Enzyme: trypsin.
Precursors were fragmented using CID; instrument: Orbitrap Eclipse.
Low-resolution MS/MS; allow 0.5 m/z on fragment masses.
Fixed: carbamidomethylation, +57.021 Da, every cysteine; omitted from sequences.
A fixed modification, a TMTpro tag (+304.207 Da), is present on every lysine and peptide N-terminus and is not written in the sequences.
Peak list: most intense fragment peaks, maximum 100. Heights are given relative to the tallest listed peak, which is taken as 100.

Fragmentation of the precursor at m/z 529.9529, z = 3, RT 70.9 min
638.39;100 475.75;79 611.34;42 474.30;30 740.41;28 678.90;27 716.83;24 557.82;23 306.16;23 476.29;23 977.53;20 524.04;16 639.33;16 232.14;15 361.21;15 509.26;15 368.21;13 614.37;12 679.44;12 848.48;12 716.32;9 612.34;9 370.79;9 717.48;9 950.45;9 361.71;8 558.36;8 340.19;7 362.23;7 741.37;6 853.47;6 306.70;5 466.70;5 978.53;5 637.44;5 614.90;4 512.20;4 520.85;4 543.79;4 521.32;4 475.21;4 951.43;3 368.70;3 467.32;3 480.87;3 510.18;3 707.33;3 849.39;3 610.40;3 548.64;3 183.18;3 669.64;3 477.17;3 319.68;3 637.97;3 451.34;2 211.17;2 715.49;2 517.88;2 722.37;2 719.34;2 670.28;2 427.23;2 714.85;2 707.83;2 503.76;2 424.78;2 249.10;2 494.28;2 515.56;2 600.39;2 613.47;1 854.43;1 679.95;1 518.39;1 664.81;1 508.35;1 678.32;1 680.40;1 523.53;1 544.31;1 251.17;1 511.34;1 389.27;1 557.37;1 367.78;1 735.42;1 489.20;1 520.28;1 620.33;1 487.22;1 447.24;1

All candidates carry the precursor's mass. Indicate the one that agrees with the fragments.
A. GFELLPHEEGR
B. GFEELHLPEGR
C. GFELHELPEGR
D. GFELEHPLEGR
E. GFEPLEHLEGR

Answer: E

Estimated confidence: 0.99
Peaks accounted for: y2 (232.14); y3 (361.21); y4 (474.30); y5 (611.34); y5(2+) (306.16); y6 (740.41); y6(2+) (370.79); y7 (853.47); y8 (950.45); y8(2+) (475.75); b2 (509.26); b3 (638.39); b4(2+) (368.21); b5 (848.48); b6 (977.53); b7(2+) (557.82); b9(2+) (678.90); y6-H2O (722.37); y6-H2O(2+) (361.71); a3 (610.40); prec-H2O(3+) (524.04); y4 iso1 (475.21); b2 iso1 (510.18); y5 iso1 (612.34); b3 iso1 (639.33); y6 iso1 (741.37); b5 iso1 (849.39); y7 iso1 (854.43); y8 iso1 (951.43); b6 iso1 (978.53)